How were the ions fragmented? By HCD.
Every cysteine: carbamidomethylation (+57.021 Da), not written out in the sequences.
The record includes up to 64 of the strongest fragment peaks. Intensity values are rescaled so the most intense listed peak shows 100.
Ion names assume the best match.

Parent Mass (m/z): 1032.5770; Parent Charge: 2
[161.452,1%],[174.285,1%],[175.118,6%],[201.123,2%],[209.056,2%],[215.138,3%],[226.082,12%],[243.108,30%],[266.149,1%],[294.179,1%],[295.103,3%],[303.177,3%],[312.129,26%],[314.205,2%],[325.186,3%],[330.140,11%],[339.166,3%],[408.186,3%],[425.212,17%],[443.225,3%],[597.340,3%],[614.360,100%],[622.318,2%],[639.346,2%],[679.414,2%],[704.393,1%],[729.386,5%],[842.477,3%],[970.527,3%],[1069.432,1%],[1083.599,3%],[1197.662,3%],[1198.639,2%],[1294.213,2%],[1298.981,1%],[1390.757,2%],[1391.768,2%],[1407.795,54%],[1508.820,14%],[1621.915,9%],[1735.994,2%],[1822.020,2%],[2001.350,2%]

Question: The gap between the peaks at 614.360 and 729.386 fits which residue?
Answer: The two peaks differ by 115.026; this matches aspartate (D), residue mass 115.027.

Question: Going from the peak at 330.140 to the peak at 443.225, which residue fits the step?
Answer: Between the peaks lies a gap of 113.085, matching leucine or isoleucine (L/I), for which the residue mass is 113.084.

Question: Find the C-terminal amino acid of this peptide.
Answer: Arginine (R)

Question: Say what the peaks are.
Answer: y1 +R at 175.118, y2 +Q at 303.177, y5 +PTI at 614.360, y6 +D at 729.386, y7 +I at 842.477, y8 +Q at 970.527, y9 +L at 1083.599, y10 +N at 1197.662, y12 +PL at 1407.795, y12^2 at 704.393, y13 +T at 1508.820, y14 +L at 1621.915, y16 +SL at 1822.020, b2 +NQ at 243.108, b3 +S at 330.140, b4 +L at 443.225, y5-NH3 at 597.340, y12-NH3 at 1390.757, b2-NH3 at 226.082, b3-H2O at 312.129, b4-H2O at 425.212, b6-H2O at 639.346, int. SL at 201.123, int. LT at 215.138, int. SLL at 314.205, int. PLN at 325.186, int. PLNLQI at 679.414, y12-NH3+i at 1391.768

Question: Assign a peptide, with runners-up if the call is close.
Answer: NQSLLTPLNLQIDPTIQR
Match probability: 0.99

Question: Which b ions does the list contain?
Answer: b2, b3 and b4.

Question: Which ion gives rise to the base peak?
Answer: m/z 614.360 is due to y5, that is, the last 5 residues (PTIQR), charge 1+.

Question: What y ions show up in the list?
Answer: y1, y2, y5, y6, y7, y8, y9, y10, y12, y13, y14 and y16.